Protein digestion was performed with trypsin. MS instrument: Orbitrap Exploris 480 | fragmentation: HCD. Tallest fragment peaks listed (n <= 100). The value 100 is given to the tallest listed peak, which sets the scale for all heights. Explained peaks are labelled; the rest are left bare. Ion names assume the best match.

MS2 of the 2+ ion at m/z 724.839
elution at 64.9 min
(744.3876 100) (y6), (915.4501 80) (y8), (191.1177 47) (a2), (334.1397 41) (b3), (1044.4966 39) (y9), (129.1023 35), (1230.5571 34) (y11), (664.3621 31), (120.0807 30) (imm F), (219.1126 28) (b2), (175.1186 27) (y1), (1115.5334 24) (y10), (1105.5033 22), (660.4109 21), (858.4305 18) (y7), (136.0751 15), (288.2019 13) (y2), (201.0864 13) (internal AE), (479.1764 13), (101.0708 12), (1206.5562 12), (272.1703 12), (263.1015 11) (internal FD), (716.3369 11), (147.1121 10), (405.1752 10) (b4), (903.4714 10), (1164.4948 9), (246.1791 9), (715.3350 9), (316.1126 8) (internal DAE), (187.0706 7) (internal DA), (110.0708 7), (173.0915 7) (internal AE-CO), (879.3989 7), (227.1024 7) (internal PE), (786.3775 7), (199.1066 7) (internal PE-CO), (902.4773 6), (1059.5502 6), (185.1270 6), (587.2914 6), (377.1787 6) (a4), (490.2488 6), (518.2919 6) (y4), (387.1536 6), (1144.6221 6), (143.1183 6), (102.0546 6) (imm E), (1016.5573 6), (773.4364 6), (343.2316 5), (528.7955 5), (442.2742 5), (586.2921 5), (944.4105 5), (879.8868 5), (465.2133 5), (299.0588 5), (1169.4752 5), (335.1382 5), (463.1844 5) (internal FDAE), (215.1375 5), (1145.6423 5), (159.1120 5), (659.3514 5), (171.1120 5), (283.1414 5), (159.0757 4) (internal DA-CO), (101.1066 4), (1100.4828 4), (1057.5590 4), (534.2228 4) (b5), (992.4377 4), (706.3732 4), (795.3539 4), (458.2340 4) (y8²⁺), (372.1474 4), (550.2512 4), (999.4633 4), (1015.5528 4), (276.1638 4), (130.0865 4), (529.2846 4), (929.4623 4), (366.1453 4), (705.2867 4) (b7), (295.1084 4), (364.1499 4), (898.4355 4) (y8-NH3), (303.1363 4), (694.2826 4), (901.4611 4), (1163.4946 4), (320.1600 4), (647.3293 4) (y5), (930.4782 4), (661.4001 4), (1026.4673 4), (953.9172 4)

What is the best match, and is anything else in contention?
AFDAEGNPETEIR
Conf.: very high

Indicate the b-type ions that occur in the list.
b2, b3, b4, b5 and b7.

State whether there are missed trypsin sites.
There are none.

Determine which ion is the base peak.
The peak at m/z 744.3876 is y6: the last 6 residues (PETEIR), charge 1+.